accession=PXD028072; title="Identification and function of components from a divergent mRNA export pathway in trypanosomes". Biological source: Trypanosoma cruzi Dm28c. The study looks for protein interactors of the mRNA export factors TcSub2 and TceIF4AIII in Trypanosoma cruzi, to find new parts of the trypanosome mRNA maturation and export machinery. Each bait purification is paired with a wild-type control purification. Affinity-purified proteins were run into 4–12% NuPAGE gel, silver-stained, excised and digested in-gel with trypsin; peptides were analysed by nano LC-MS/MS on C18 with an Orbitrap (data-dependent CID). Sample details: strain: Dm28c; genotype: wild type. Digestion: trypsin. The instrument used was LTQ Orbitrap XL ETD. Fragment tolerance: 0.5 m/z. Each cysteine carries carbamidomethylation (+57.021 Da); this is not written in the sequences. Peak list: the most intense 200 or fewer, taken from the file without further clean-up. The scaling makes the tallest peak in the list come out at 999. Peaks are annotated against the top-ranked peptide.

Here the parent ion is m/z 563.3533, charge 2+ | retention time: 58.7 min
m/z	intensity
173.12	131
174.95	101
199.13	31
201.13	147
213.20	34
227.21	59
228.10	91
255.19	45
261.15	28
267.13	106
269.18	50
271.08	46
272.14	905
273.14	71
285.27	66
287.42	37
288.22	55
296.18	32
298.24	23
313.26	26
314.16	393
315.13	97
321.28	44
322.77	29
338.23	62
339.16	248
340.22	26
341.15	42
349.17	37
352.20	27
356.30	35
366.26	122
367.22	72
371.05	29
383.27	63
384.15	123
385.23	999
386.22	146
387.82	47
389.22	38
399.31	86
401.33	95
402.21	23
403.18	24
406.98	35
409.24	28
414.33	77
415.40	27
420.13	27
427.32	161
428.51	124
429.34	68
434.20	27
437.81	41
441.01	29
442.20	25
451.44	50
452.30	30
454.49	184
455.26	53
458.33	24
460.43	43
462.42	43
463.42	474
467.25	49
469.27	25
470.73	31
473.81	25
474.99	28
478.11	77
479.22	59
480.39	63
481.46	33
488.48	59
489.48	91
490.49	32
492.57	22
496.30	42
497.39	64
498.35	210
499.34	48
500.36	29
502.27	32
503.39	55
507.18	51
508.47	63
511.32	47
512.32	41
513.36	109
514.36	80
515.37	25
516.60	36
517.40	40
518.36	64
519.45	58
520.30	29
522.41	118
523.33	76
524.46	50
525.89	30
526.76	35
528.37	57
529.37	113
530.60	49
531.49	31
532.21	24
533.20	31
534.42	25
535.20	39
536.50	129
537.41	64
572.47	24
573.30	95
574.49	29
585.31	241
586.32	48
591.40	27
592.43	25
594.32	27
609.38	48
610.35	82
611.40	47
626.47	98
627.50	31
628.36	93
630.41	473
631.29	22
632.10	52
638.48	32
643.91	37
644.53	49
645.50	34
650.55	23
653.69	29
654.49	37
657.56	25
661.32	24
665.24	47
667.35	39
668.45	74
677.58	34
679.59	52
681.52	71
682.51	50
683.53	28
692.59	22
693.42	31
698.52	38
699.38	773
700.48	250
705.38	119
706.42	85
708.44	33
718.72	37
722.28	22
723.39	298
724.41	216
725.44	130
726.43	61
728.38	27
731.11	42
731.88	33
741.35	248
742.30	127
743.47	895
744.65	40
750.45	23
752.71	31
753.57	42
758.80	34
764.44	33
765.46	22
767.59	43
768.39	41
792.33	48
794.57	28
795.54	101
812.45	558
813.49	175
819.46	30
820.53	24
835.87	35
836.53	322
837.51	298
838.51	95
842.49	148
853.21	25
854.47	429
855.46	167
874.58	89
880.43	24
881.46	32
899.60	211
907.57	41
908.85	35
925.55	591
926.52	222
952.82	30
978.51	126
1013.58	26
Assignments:
174.95: y1+ +R
272.14: y2+ +P
385.23: y3+ +L
498.35: y4+ +L
585.31: y5+ +S
699.38: y6+ +N
812.45: y7+ +L
925.55: y8+ +I
463.42: y8++
201.13: b2+ +SI
314.16: b3+ +I
427.32: b4+ +L
628.36: b6+ +NS
741.35: b7+ +L
854.47: b8+ +L
907.57: y8-H2O+
296.18: b3-H2O+
409.24: b4-H2O+
610.35: b6-H2O+
723.39: b7-H2O+
836.53: b8-H2O+
173.12: a2+
399.31: a4+
513.36: a5+
386.22: y3+ 13C
499.34: y4+ 13C
586.32: y5+ 13C
700.48: y6+ 13C
742.30: b7+ 13C
813.49: y7+ 13C
855.46: b8+ 13C
926.52: y8+ 13C
Call: SIILNSLLPR
Estimated confidence: 0.50
Next best: SIIINSLLPR, probability 0.50
Observed mass: 1124.692 Da